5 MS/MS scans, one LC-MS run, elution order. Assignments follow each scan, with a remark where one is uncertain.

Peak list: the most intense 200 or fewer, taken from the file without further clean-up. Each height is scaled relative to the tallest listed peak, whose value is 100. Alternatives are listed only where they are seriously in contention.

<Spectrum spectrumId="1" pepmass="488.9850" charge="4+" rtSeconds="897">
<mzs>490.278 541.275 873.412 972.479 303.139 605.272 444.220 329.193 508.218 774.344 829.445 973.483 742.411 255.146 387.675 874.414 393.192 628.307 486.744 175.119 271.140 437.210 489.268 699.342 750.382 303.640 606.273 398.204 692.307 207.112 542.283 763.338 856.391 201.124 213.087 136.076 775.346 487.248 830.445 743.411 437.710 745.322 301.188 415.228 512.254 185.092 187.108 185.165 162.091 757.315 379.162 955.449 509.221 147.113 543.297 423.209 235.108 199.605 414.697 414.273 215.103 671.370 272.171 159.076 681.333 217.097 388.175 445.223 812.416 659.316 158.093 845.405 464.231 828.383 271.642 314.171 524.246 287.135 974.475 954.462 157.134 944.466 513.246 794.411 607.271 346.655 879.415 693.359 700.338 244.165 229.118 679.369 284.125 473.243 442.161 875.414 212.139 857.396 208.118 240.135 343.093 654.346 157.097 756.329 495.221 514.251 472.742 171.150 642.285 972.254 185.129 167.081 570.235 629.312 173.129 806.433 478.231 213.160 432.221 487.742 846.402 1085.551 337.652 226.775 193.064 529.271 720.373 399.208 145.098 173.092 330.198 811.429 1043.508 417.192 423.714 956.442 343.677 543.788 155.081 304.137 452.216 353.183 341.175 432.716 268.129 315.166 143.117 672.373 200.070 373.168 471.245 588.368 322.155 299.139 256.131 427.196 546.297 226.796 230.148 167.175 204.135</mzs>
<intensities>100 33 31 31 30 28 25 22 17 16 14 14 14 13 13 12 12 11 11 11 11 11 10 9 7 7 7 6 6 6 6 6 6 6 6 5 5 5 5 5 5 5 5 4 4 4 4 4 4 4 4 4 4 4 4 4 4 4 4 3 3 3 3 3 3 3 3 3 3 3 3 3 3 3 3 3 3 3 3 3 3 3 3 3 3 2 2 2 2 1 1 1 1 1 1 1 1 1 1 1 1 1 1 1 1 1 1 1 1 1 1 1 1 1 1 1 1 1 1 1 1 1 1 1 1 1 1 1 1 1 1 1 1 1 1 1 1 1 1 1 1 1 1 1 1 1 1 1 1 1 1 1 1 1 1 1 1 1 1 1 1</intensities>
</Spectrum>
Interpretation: unidentified

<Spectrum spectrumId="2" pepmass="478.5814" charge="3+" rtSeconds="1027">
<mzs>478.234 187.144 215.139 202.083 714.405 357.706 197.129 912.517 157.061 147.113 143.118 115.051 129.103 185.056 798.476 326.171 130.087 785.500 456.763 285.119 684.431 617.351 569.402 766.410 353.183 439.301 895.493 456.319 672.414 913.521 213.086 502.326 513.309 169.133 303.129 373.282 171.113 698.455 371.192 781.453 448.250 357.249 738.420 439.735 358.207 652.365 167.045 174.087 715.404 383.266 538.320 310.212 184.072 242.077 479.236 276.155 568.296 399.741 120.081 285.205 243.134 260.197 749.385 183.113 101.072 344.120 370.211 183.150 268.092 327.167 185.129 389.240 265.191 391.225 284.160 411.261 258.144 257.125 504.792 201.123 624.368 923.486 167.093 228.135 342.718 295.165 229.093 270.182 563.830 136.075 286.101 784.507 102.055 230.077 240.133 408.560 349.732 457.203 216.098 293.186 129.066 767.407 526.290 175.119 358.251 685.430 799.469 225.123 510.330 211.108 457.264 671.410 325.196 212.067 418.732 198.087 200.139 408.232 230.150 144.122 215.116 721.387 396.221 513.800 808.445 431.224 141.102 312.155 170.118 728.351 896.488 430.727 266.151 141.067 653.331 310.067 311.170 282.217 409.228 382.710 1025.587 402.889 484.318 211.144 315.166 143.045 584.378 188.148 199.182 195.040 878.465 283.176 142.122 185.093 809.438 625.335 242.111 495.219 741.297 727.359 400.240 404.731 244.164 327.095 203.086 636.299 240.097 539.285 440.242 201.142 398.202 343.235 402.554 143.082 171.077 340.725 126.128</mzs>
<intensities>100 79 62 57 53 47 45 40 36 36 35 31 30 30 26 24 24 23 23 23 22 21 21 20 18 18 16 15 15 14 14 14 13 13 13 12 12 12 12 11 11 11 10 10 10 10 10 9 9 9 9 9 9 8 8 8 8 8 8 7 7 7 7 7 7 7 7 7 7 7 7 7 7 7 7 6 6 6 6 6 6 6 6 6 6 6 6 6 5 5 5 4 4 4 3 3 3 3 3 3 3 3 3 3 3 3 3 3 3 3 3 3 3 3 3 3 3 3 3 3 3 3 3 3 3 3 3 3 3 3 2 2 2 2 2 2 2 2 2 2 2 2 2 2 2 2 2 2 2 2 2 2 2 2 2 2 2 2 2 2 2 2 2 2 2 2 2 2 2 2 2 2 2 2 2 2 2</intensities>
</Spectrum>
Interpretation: none found

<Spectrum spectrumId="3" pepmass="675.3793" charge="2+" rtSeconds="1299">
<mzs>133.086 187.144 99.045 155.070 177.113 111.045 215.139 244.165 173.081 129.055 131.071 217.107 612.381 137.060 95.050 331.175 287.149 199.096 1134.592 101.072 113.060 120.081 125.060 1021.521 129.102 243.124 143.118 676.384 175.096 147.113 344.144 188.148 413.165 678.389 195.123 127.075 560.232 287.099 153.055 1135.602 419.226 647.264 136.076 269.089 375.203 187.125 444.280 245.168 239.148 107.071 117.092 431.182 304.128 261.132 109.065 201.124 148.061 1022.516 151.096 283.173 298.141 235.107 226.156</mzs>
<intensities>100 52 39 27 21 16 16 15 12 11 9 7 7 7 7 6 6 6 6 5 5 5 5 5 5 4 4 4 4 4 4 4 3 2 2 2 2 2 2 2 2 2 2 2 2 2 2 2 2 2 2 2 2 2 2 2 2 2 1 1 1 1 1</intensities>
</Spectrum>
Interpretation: TLIDDLSFSIPK via the M+1 peak [likely]
Peaks accounted for:
ion	m/z
imm F	120.081
y1-H2O	129.102
y1	147.113
a2	187.144
a2 13C	188.148
b2	215.139
y2-H2O	226.156
y2	244.165
y2 13C	245.168
int. IDD	344.144
y4	444.280
y6	678.389
y9	1021.521
y9 13C	1022.516

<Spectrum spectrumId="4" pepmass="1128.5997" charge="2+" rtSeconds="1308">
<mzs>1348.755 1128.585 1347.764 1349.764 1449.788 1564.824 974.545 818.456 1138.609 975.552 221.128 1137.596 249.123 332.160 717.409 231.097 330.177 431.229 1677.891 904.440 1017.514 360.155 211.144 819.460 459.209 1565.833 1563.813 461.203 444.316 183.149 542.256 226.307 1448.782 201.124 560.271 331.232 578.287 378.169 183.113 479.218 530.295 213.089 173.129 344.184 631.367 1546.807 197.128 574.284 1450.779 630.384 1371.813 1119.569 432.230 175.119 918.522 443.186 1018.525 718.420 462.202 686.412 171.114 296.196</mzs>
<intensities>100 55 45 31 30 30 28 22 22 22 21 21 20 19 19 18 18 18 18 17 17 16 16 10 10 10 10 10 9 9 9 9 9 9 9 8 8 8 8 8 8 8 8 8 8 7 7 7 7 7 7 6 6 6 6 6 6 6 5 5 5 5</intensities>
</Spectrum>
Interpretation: VTFTELDTPIYGVTSGEILAK via the M+2 peak [confident]
Monoisotopic mass: 2253.1780 Da; Matched intensity: 44%
Peaks accounted for:
ion	m/z
a2	173.129
b2-H2O	183.113
b2	201.124
b3-H2O	330.177
y3	331.232
b4-H2O	431.229
b4-H2O 13C	432.230
y4	444.316
int. PIYGV	530.295
b5-H2O	560.271
b5	578.287
y6	630.384
y7	717.409
y8	818.456
y8 13C	819.460
y10	974.545
y10 13C	975.552
y11	1137.596
y11 13C	1138.609
y13	1347.764
y14	1448.782
y14 13C	1449.788
y15-NH3	1546.807
y15	1563.813
y15 13C	1564.824
y15 13C2	1565.833

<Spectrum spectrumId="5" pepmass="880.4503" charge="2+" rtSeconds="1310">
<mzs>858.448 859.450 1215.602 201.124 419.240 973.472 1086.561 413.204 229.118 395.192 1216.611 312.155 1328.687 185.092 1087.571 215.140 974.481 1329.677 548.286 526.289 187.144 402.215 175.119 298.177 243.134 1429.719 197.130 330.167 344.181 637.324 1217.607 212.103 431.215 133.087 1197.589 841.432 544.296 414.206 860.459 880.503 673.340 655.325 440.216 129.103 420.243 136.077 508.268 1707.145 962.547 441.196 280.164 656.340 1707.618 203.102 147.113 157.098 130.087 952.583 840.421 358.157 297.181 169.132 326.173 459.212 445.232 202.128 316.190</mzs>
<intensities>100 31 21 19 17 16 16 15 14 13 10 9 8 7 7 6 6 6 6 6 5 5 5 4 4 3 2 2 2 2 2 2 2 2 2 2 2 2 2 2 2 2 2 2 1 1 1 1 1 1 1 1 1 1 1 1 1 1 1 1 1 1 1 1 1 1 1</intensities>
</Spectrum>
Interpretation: DLTTLELDPNVEPFR via the M+1 peak [confident]
Monoisotopic mass: 1757.8836 Da; Matched intensity: 87%
Peaks accounted for:
ion	m/z
y1	175.119
int. TT-H2O	185.092
int. LT-CO	187.144
int. LT-H2O	197.130
a2	201.124
a2 13C	202.128
int. TT	203.102
int. PN	212.103
int. LT	215.140
b2	229.118
int. LE	243.134
b3-H2O	312.155
int. LDP	326.173
b3	330.167
int. TLE	344.181
y3-NH3	402.215
b4-H2O	413.204
b4-H2O 13C	414.206
y3	419.240
y3 13C	420.243
b4	431.215
int. LDPN	440.216
int. TTLE	445.232
b5-H2O	526.289
b5	544.296
y4	548.286
b6-H2O	655.325
y11-NH3++	656.340
b6	673.340
y7	858.448
y7 13C	859.450
y7 13C2	860.459
y8	973.472
y8 13C	974.481
y9	1086.561
y9 13C	1087.571
y10-H2O	1197.589
y10	1215.602
y10 13C	1216.611
y10 13C2	1217.607
y11	1328.687
y12	1429.719

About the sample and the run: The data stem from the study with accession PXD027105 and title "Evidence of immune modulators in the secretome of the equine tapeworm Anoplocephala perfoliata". Culture supernatant (DMEM, 39 °C, 5 h) centrifuged, filtered, concentrated, SEC-purified into EVs and EV-depleted ESP; EV surface shaved with trypsin (gel-free); EVs/ESP run on 1D SDS-PAGE, gel slices in-gel digested; nanoLC-MS/MS on Q Exactive HF. Sample details: organism: Anoplocephala perfoliata; material: excretory-secretory products (culture supernatant of adult worms); medium: supplemented DMEM; time: 5 h in vitro maintenance. Proteins were digested with trypsin. MS used: Q Exactive HF.